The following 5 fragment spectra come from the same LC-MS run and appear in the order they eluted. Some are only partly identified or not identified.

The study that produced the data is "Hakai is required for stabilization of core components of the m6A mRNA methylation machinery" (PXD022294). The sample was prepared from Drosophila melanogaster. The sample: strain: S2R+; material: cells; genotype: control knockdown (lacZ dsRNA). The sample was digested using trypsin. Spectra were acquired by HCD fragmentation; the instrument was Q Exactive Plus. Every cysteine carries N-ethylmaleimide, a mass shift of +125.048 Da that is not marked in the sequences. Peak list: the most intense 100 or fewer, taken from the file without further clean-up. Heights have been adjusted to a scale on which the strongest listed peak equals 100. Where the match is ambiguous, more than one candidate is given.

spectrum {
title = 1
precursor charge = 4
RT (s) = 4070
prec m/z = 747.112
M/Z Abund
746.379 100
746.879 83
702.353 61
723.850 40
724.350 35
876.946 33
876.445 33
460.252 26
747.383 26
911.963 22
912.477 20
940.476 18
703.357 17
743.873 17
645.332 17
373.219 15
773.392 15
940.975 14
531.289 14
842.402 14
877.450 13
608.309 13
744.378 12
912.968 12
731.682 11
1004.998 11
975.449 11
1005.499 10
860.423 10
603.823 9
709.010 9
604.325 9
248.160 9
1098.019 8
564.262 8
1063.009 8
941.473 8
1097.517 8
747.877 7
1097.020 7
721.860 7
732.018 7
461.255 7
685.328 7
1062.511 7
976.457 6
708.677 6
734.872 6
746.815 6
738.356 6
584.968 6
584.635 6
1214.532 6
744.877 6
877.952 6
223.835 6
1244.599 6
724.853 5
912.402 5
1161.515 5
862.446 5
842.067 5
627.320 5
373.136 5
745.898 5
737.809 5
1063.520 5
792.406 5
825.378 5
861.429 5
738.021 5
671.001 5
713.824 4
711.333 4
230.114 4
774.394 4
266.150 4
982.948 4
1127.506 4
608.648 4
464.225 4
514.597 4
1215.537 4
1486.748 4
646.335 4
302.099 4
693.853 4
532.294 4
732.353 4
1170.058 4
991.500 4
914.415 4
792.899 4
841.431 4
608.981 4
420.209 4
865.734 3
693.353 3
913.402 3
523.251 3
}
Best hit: LEHEVHQLRQDTPPAAGEDSAGNASPTR selected as M+2
Probability correct: 0.99
Could also be: none in contention
Modified residues: none
Intensity explained: 54%
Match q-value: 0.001
Observed mass: 2984.419 Da (M+2 peak)
Labelled peaks: 373.22 is y_3; 460.25 is y_4; 531.29 is y_5; 266.15 is y_5^2; 645.33 is y_6; 702.35 is y_7; 773.39 is y_8; 860.42 is y_9; 975.45 is y_10; 1161.52 is y_12; 608.31 is b_5; 693.35 is b_11^2; 1486.75 is b_12; 743.87 is b_12^2; 792.41 is b_13^2; 876.45 is b_15^2; 584.64 is b_15^3; 911.96 is b_16^2; 940.48 is b_17^2; 627.32 is b_17^3; 1005.00 is b_18^2; 1062.51 is b_19^2; 708.68 is b_19^3; 1170.06 is b_22^2; 842.07 is b_24^3; 685.33 is y_7-NH3; 1214.53 is y_13-H2O; 734.87 is b_12-H2O^2; 1097.02 is b_20-H2O^2; 302.10 is GED internal; 373.14 is AGED internal; 523.25 is PPAAGE internal; 461.26 is y_4 isotope; 532.29 is y_5 isotope; 584.97 is b_15^3 isotope; 646.34 is y_6 isotope; 693.85 is b_11^2 isotope; 703.36 is y_7 isotope; 709.01 is b_19^3 isotope; 744.38 is b_12^2 isotope; 744.88 is b_12^2 2nd isotope; 774.39 is y_8 isotope; 842.40 is b_24^3 isotope; 861.43 is y_9 isotope; 876.95 is b_15^2 isotope; 877.45 is b_15^2 2nd isotope; 877.95 is b_15^2 3rd isotope; 940.98 is b_17^2 isotope; 941.47 is b_17^2 2nd isotope; 976.46 is y_10 isotope; 1005.50 is b_18^2 isotope; 1063.01 is b_19^2 isotope; 1063.52 is b_19^2 2nd isotope; 1097.52 is b_20-H2O^2 isotope; 1098.02 is b_20-H2O^2 2nd isotope; 1215.54 is y_13-H2O isotope

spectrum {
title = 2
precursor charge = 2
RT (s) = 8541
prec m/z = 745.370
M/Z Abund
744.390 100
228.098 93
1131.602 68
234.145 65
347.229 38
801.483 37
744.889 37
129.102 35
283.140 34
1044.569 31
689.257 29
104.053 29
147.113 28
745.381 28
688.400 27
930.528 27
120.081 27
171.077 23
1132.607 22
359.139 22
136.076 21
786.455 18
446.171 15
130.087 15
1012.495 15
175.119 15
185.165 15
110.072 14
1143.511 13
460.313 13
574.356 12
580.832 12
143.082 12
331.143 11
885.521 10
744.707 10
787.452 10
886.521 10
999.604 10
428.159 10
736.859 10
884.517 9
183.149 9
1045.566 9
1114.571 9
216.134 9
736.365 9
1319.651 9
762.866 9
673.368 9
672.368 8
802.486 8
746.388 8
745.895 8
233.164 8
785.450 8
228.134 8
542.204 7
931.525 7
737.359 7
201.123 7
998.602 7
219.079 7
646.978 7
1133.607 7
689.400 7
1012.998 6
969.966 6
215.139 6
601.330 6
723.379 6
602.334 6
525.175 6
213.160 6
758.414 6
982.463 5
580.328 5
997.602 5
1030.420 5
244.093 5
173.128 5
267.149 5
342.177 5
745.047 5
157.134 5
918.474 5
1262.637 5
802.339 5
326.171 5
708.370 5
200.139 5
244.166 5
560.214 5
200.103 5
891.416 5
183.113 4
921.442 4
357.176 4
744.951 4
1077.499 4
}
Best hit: (+26.02)-SGGMSNELNNIISK
Probability correct: 0.85
Could also be: something unlisted 0.15
Modified residues: an acetaldehyde adduct on the N-terminus
Intensity explained: 58%
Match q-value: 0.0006
Observed mass: 1488.725 Da
Labelled peaks: 147.11 is y_1; 234.15 is y_2; 347.23 is y_3; 460.31 is y_4; 574.36 is y_5; 688.40 is y_6; 801.48 is y_7; 930.53 is y_8; 1044.57 is y_9; 1131.60 is y_10; 1262.64 is y_11; 171.08 is b_2; 228.10 is b_3; 359.14 is b_4; 446.17 is b_5; 560.21 is b_6; 689.26 is b_7; 802.34 is b_8; 1030.42 is b_10; 1143.51 is b_11; 129.10 is y_1-H2O; 130.09 is y_1-NH3; 216.13 is y_2-H2O; 1114.57 is y_10-NH3; 428.16 is b_5-H2O; 542.20 is b_6-H2O; 143.08 is a_2; 200.10 is a_3; 331.14 is a_4; 736.37 is parent-H2O^2; 736.86 is parent-NH3^2; 173.13 is IS-CO internal; 183.11 is IS-H2O internal; 200.14 is LN-CO internal; 201.12 is IS internal; 219.08 is MS internal; 228.13 is LN internal; 244.09 is NE internal; 342.18 is LNN internal; 357.18 is NEL internal; 104.05 is M immonium; 689.40 is y_6 isotope; 737.36 is parent-NH3^2 isotope; 802.49 is y_7 isotope; 931.53 is y_8 isotope; 1045.57 is y_9 isotope; 1132.61 is y_10 isotope; 1133.61 is y_10 2nd isotope

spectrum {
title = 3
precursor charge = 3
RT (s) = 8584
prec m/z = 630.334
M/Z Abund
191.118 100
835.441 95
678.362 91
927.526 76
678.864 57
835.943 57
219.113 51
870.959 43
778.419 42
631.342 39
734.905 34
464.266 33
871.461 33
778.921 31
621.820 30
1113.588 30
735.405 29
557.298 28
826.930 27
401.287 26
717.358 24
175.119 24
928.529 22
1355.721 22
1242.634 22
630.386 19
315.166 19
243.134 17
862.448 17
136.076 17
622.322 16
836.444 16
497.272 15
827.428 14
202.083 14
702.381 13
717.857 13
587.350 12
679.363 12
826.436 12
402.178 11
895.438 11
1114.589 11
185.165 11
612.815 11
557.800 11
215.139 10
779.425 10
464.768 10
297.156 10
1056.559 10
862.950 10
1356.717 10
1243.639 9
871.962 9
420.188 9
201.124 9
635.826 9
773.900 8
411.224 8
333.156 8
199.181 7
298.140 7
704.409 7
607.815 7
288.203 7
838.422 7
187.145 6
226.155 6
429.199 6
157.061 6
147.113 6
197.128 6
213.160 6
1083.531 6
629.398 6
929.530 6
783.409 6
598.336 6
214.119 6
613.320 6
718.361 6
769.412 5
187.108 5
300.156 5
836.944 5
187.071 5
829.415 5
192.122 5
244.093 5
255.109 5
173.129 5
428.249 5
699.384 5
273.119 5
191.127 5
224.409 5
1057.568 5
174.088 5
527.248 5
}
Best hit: FANSILEGEPKDADLIR selected as M+1
Probability correct: 0.99
Could also be: none in contention
Modified residues: none
Intensity explained: 82%
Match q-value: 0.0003
Species: Drosophila melanogaster
Observed mass: 1887.980 Da (M+1 peak)
Labelled peaks: 175.12 is y_1; 288.20 is y_2; 401.29 is y_3; 587.35 is y_5; 702.38 is y_6; 927.53 is y_8; 464.27 is y_8^2; 1056.56 is y_9; 1113.59 is y_10; 557.30 is y_10^2; 1242.63 is y_11; 621.82 is y_11^2; 1355.72 is y_12; 678.36 is y_12^2; 734.91 is y_13^2; 778.42 is y_14^2; 835.44 is y_15^2; 870.96 is y_16^2; 219.11 is b_2; 333.16 is b_3; 420.19 is b_4; 612.82 is y_11-H2O^2; 769.41 is y_14-H2O^2; 826.44 is y_15-H2O^2; 826.93 is y_15-NH3^2; 862.45 is y_16-NH3^2; 402.18 is b_4-H2O; 191.12 is a_2; 173.13 is SI-CO internal; 174.09 is NS-CO internal; 187.07 is EG internal; 201.12 is SI internal; 202.08 is NS internal; 215.14 is LE-CO internal; 226.16 is PK internal; 243.13 is LE internal; 255.11 is ANS-H2O internal; 273.12 is ANS internal; 297.16 is NSI-H2O internal; 300.16 is LEG internal; 315.17 is NSI internal; 428.25 is NSIL internal; 429.20 is LEGE internal; 527.25 is PKDAD internal; 192.12 is a_2 isotope; 464.77 is y_8^2 isotope; 557.80 is y_10^2 isotope; 613.32 is y_11-H2O^2 isotope; 622.32 is y_11^2 isotope; 678.86 is y_12^2 isotope; 679.36 is y_12^2 2nd isotope; 735.41 is y_13^2 isotope; 778.92 is y_14^2 isotope; 779.43 is y_14^2 2nd isotope; 827.43 is y_15-NH3^2 isotope; 835.94 is y_15^2 isotope; 836.44 is y_15^2 2nd isotope; 836.94 is y_15^2 3rd isotope; 862.95 is y_16-NH3^2 isotope; 871.46 is y_16^2 isotope; 871.96 is y_16^2 2nd isotope; 928.53 is y_8 isotope; 929.53 is y_8 2nd isotope; 1057.57 is y_9 isotope; 1114.59 is y_10 isotope; 1243.64 is y_11 isotope; 1356.72 is y_12 isotope

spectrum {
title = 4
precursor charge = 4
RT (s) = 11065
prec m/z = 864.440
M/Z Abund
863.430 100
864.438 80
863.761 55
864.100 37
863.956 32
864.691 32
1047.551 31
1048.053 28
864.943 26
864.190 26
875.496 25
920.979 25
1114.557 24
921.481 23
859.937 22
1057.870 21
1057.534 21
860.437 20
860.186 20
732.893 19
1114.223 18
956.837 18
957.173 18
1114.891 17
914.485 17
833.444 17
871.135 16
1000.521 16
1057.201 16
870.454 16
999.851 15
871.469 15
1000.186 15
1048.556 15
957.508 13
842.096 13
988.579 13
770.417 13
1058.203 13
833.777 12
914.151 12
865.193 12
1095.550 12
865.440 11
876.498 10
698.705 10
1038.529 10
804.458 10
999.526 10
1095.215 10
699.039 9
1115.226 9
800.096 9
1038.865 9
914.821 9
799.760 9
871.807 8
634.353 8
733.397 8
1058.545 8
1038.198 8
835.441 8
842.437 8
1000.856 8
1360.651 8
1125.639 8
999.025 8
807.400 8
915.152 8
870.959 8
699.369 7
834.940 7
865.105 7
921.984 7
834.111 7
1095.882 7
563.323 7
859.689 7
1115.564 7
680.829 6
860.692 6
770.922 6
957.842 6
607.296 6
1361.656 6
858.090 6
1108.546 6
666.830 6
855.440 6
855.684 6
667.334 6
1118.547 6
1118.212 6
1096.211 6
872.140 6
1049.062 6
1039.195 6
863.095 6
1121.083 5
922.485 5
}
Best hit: LGNGDEQELTRFPGVTAESAQQHLAAVTATVSR selected as M+1
Probability correct: 0.99
Could also be: none in contention
Modified residues: none
Intensity explained: 70%
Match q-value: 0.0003
Observed mass: 3453.731 Da (M+1 peak)
Labelled peaks: 634.35 is y_6; 804.46 is y_8; 875.50 is y_9; 988.58 is y_10; 1125.64 is y_11; 563.32 is y_11^2; 770.42 is y_15^2; 834.94 is y_16^2; 870.45 is y_17^2; 920.98 is y_18^2; 999.03 is y_20^2; 1047.55 is y_21^2; 698.71 is y_21^3; 1121.08 is y_22^2; 799.76 is y_23^3; 833.44 is y_24^3; 871.14 is y_25^3; 914.15 is y_26^3; 956.84 is y_27^3; 1038.20 is y_29^3; 1057.20 is y_30^3; 1095.22 is y_31^3; 1114.22 is y_32^3; 607.30 is b_11^2; 1360.65 is b_12; 680.83 is b_12^2; 859.69 is parent-H2O^4; 859.94 is parent-NH3^4; 864.19 is parent^4; 699.04 is y_21^3 isotope; 699.37 is y_21^3 2nd isotope; 770.92 is y_15^2 isotope; 800.10 is y_23^3 isotope; 833.78 is y_24^3 isotope; 834.11 is y_24^3 2nd isotope; 835.44 is y_16^2 isotope; 860.19 is parent-NH3^4 isotope; 860.44 is parent-NH3^4 2nd isotope; 860.69 is parent-NH3^4 3rd isotope; 864.44 is parent^4 isotope; 864.69 is parent^4 2nd isotope; 864.94 is parent^4 3rd isotope; 870.96 is y_17^2 isotope; 871.47 is y_25^3 isotope; 871.81 is y_25^3 2nd isotope; 872.14 is y_25^3 3rd isotope; 876.50 is y_9 isotope; 914.49 is y_26^3 isotope; 914.82 is y_26^3 2nd isotope; 915.15 is y_26^3 3rd isotope; 921.48 is y_18^2 isotope; 921.98 is y_18^2 2nd isotope; 922.49 is y_18^2 3rd isotope; 957.17 is y_27^3 isotope; 957.51 is y_27^3 2nd isotope; 957.84 is y_27^3 3rd isotope; 999.53 is y_20^2 isotope; 1038.53 is y_29^3 isotope; 1038.87 is y_29^3 2nd isotope; 1039.20 is y_29^3 3rd isotope; 1048.05 is y_21^2 isotope; 1048.56 is y_21^2 2nd isotope; 1049.06 is y_21^2 3rd isotope; 1057.53 is y_30^3 isotope; 1057.87 is y_30^3 2nd isotope; 1058.20 is y_30^3 3rd isotope; 1095.55 is y_31^3 isotope; 1095.88 is y_31^3 2nd isotope; 1096.21 is y_31^3 3rd isotope; 1114.56 is y_32^3 isotope; 1114.89 is y_32^3 2nd isotope; 1115.23 is y_32^3 3rd isotope; 1361.66 is b_12 isotope

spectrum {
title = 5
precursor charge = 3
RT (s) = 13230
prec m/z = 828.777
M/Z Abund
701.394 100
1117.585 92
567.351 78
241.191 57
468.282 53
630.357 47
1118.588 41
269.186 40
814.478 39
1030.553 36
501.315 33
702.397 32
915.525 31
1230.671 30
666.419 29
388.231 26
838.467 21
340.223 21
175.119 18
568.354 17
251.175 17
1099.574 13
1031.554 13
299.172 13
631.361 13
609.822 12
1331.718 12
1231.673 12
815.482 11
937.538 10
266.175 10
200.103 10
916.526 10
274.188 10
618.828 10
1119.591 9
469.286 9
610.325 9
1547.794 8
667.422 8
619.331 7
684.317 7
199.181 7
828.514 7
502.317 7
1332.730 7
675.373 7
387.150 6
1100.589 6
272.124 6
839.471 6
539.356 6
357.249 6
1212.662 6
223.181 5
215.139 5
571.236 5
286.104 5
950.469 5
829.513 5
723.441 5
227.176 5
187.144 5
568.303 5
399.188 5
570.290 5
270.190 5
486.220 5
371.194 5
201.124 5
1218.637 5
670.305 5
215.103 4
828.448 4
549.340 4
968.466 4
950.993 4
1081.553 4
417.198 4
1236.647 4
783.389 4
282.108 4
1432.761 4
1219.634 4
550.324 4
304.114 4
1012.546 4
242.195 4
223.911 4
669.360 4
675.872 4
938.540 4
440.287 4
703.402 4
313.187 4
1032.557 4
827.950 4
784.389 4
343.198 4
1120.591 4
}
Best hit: (+42.01)-LIAQVVGDVDTTLSDTLAELNVR
Probability correct: 0.80
Could also be: something unlisted 0.20
Observed mass: 2483.309 Da
Labelled peaks: 175.12 is y_1; 274.19 is y_2; 388.23 is y_3; 501.32 is y_4; 630.36 is y_5; 701.39 is y_6; 814.48 is y_7; 915.53 is y_8; 1030.55 is y_9; 1117.59 is y_10; 1230.67 is y_11; 1331.72 is y_12; 1432.76 is y_13; 1547.79 is y_14; 269.19 is b_2; 340.22 is b_3; 468.28 is b_4; 567.35 is b_5; 666.42 is b_6; 723.44 is b_7; 838.47 is b_8; 937.54 is b_9; 1012.55 is y_9-H2O; 1099.57 is y_10-H2O; 1212.66 is y_11-H2O; 251.18 is b_2-H2O; 549.34 is b_5-H2O; 550.32 is b_5-NH3; 1236.65 is b_12-H2O; 241.19 is a_2; 440.29 is a_4; 539.36 is a_5; 187.14 is TL-CO internal; 200.10 is AQ internal; 201.12 is LS internal; 215.10 is DV internal; 215.14 is TL internal; 272.12 is VGD internal; 286.10 is SDT-H2O internal; 299.17 is AQV internal; 304.11 is SDT internal; 313.19 is IAQ internal; 371.19 is VVGD internal; 387.15 is GDVD internal; 417.20 is VDTT internal; 242.20 is a_2 isotope; 270.19 is b_2 isotope; 469.29 is b_4 isotope; 502.32 is y_4 isotope; 568.35 is b_5 isotope; 631.36 is y_5 isotope; 667.42 is b_6 isotope; 702.40 is y_6 isotope; 703.40 is y_6 2nd isotope; 815.48 is y_7 isotope; 839.47 is b_8 isotope; 916.53 is y_8 isotope; 938.54 is b_9 isotope; 1031.55 is y_9 isotope; 1032.56 is y_9 2nd isotope; 1118.59 is y_10 isotope; 1119.59 is y_10 2nd isotope; 1120.59 is y_10 3rd isotope; 1231.67 is y_11 isotope; 1332.73 is y_12 isotope